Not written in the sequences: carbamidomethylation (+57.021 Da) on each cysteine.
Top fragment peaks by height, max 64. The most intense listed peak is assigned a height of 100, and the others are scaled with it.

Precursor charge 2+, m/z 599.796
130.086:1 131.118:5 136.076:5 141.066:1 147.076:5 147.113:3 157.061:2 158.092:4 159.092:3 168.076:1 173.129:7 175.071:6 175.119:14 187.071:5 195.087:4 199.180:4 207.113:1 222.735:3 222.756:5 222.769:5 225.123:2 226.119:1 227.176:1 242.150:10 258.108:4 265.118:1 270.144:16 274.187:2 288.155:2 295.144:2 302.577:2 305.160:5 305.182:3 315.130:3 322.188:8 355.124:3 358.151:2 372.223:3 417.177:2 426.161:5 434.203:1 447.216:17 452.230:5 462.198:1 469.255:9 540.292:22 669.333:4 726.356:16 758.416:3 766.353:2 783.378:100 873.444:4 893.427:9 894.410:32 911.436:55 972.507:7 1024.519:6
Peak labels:
  783.378 y7
  911.436 y8
  894.410 y8-NH3
  540.292 y4
  447.216 y8-H2O²⁺
  270.144 b3-H2O
  726.356 y6
  175.119 y1
  242.150 IQ internal
  893.427 y8-H2O
  469.255 y3
  322.188 y2
  175.071 b2
  1024.519 y9
  187.071 GE internal
  305.160 y2-NH3
  452.230 y3-NH3
  147.076 a2
  158.092 y1-NH3
  258.108 GEA internal
  669.333 y5
  315.130 GGEA internal
  288.155 b3
  157.061 b2-H2O
  766.353 y7-NH3
  295.144 FF internal
Peptide call: SSIQGGEAFFR - 99%
Formula: C53H79N15O17
Matched intensity: 80%
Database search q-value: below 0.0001
Protein match: 2-oxoadipate dioxygenase/decarboxylase (KK1_012090, A0A151TFJ7)
Residues: 66-76
Measured neutral mass: 1197.577 Da
Stretches of unproven order: none

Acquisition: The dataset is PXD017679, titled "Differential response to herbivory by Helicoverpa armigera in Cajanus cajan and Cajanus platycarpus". Taxonomy: Cajanus cajan. Experimental condition: material: leaf. The digest was prepared with trypsin. For these measurements the instrument was Q Exactive HF.